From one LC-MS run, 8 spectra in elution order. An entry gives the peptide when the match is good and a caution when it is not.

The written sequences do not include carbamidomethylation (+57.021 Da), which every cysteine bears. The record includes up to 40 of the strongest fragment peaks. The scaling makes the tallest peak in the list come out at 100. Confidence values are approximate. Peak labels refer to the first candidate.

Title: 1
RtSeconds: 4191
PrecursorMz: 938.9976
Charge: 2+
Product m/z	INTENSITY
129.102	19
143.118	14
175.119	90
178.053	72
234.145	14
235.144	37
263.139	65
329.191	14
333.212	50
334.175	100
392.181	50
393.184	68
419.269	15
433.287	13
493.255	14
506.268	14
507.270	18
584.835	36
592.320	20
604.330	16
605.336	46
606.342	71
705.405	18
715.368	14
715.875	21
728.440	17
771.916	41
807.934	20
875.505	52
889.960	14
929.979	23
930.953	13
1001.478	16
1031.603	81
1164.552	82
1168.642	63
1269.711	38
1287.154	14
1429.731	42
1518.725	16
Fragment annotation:
- y1 +R, 175.119
- y7, 728.440
- y8 +F, 875.505
- y10 +GV, 1031.603
- y11 +H, 1168.642
- y11++, 584.835
- y12 +T, 1269.711
- y13 +C, 1429.731
- y13++, 715.368
- y14++ +I, 771.916
- b2 +VY, 263.139
- b3 +A, 334.175
- b9, 1001.478
- a2, 235.144
- parent-NH3++, 929.979
- y13++ M+1, 715.875
Match: VYAICTHGVFSGPALKR selected as M+1
Estimated confidence: confident, 99%
Intensity explained: 51%
Bonds covered: 9 of 16
Protein's organism: Nematostella vectensis

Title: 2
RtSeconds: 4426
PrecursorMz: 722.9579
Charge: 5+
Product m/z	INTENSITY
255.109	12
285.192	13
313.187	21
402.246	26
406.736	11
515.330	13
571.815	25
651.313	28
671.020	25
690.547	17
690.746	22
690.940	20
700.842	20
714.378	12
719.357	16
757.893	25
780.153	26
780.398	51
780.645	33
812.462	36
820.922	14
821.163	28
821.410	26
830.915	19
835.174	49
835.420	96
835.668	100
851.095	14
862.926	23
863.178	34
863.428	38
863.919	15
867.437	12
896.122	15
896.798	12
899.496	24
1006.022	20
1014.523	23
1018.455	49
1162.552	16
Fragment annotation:
- y4, 402.246
- y5 +I, 515.330
- y8 +PAE, 812.462
- y8++, 406.736
- y9 +S, 899.496
- y10 +D, 1014.523
- y11++ +K, 571.815
- y14++ +AVD, 714.378
- y15++ +S, 757.893
- y20++, 1006.022
- y20+++, 671.020
- y26+++, 896.122
- b3-H2O, 255.109
- parent-NH3^5, 719.357
Match: GSQGYGFNLHGDKTHPGQTISAVDKDSPAEIGGLR selected as M+1
Estimated confidence: likely, 65%
Lower-ranked matches: GSQGYGFN[+0.9840]LHGDKTHPGQTISAVDKDSPAEIGGLR (unlikely, 20%)
Protein's organism: Nematostella vectensis

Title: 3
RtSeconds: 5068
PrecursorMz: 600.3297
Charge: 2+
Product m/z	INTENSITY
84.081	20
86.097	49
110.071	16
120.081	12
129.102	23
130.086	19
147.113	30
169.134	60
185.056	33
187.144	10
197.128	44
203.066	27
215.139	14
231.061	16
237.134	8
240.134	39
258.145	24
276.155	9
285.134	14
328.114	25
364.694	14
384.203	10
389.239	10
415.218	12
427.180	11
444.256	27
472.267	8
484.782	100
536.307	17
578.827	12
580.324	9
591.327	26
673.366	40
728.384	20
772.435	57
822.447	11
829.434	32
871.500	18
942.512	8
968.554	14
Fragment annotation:
- y4, 444.256
- y5 +F, 591.327
- y6 +H, 728.384
- y6++, 364.694
- y7 +T, 829.434
- y7++, 415.218
- y8 +I, 942.512
- b2 +[+43.0058]-TL, 258.145
- b2-H2O, 240.134
- immonium L/I, 86.097
- immonium H, 110.071
- immonium F, 120.081
Match: [+43.0058]-TLITHFPATR
Estimated confidence: probable, 85%
Mass error: -0.8 ppm
Intensity explained: 29%
Bonds covered: 5 of 9
Protein's organism: Nematostella vectensis

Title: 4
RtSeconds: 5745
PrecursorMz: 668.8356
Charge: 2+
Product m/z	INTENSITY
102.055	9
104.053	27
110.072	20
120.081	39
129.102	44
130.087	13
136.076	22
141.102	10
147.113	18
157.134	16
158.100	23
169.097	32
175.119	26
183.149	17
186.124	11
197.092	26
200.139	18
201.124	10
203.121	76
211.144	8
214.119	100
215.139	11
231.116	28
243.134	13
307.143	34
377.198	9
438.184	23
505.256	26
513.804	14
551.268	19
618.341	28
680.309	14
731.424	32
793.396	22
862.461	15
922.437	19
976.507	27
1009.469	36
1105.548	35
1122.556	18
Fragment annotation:
- y1 +R, 175.119
- y3 +MA, 377.198
- y4 +Q, 505.256
- y5 +I, 618.341
- y6 +L, 731.424
- y7 +M, 862.461
- y8 +N, 976.507
- y9 +E, 1105.548
- b2 +MV, 231.116
- a2, 203.121
- immonium E, 102.055
- immonium M, 104.053
Match: MVENMLIQMAR selected as M+1
Estimated confidence: confident, 99%
Intensity explained: 34%
Bonds covered: 8 of 10
Protein's organism: Nematostella vectensis

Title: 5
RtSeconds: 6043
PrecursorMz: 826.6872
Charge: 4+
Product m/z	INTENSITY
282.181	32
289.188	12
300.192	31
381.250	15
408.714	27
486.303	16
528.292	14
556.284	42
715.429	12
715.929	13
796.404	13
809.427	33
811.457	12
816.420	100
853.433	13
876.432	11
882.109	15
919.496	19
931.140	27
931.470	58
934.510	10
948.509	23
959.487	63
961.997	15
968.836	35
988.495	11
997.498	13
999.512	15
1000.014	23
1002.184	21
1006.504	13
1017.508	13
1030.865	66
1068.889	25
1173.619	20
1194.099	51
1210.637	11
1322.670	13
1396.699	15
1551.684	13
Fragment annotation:
- y3 +AAK, 289.188
- y12, 1396.699
- y16++, 959.487
- y20++, 1194.099
- y20+++, 796.404
- y23++ +SGL, 1322.670
- y23+++, 882.109
- y24+++ +F, 931.140
- y25+++ +L, 968.836
- y27+++ +SV, 1030.865
- b3 +VLS, 300.192
- b3-H2O, 282.181
- b4-H2O, 381.250
- y24+++ M+1, 931.470
Match: VLSVLFSGLPEKDPMRHEVYCTQLTIAAK selected as M+1
Estimated confidence: probable, 90%
Intensity explained: 45%
Bonds covered: 9 of 28
Protein's organism: Nematostella vectensis

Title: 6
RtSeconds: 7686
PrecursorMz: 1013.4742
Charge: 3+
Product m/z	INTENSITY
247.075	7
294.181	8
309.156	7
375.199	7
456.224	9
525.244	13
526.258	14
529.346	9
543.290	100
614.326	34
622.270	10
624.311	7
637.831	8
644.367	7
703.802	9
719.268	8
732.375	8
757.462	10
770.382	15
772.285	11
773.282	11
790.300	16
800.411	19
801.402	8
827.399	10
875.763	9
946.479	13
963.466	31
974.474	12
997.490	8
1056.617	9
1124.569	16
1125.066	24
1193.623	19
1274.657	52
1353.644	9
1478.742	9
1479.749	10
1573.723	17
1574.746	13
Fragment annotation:
- y3 +NNK, 375.199
- y5 +PA, 543.290
- y6 +A, 614.326
- y7 +W, 800.411
- y8 +Y, 963.466
- y11 +PTI, 1274.657
- y11++, 637.831
- y13 +GF, 1478.742
- y20++, 1124.569
- b2 +MD, 247.075
- b7, 719.268
- b8 +A, 790.300
- y5-NH3, 526.258
- b8-NH3, 773.282
- int. PPN, 309.156
- int. PPNF, 456.224
- int. PTIYWA, 732.375
- y20++ M+1, 1125.066
- y13 M+1, 1479.749
Match: MDATANDAPPNFSVQGFPTIYWAPANNK selected as M+1
Estimated confidence: likely, 75%
Lower-ranked matches: MDATANDAPPN[+0.9840]FSVQGFPTIYWAPANNK (unlikely, 10%)
Protein's organism: Nematostella vectensis

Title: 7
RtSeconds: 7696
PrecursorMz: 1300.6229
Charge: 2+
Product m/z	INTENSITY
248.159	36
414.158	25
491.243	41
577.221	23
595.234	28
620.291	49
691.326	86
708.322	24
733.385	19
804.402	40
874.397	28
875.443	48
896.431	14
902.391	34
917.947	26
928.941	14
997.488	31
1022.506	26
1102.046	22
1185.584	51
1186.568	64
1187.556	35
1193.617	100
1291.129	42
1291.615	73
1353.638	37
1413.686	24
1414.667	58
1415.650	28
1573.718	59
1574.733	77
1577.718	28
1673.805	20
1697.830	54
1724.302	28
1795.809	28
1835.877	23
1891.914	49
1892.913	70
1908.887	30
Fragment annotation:
- y2 +TK, 248.159
- y4 +NE, 491.243
- y5 +E, 620.291
- y6 +A, 691.326
- y7 +L, 804.402
- y8 +A, 875.443
- y9 +F, 1022.506
- y10 +Y, 1185.584
- y12 +LD, 1413.686
- y15 +GNL, 1697.830
- y16++ +H, 917.947
- y17 +G, 1891.914
- b6, 595.234
- b7 +I, 708.322
- b9 +GH, 902.391
- b12 +GNL, 1186.568
- b14 +LD, 1414.667
- b15 +Y, 1577.718
- b17 +FA, 1795.809
- b18 +L, 1908.887
- b5-H2O, 414.158
- b6-H2O, 577.221
- a9, 874.397
- parent-H2O++, 1291.129
- parent-NH3++, 1291.615
- y17 M+1, 1892.913
Match: DSASAYIGHGNLLDYFALAENETK selected as M+1
Estimated confidence: confident, 99%
Intensity explained: 68%
Bonds covered: 13 of 23

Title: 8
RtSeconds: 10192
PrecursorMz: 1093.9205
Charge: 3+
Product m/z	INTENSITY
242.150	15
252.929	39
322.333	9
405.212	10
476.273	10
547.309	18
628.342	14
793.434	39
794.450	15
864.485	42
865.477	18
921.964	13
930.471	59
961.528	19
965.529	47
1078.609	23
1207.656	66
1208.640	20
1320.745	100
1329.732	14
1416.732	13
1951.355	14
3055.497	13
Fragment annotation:
- y4, 476.273
- y5 +A, 547.309
- y7 +FV, 793.434
- y8 +A, 864.485
- y9 +T, 965.529
- y10 +L, 1078.609
- y11 +E, 1207.656
- y12 +I, 1320.745
- b2 +LQ, 242.150
- b3 +Y, 405.212
- b17++, 930.471
- b17-NH3++, 921.964
Match: LQYLNTARPTAVNMTNAVIELTAFVADLTK selected as M+1
Estimated confidence: probable, 85%
Intensity explained: 70%
Bonds covered: 11 of 29
Protein's organism: Nematostella vectensis

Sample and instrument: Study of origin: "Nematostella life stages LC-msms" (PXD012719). Biological source: Nematostella vectensis. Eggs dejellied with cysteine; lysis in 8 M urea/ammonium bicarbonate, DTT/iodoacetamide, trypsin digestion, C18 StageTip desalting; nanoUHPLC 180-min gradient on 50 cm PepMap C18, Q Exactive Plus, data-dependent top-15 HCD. Digestion was done with trypsin. Fragmentation used: HCD.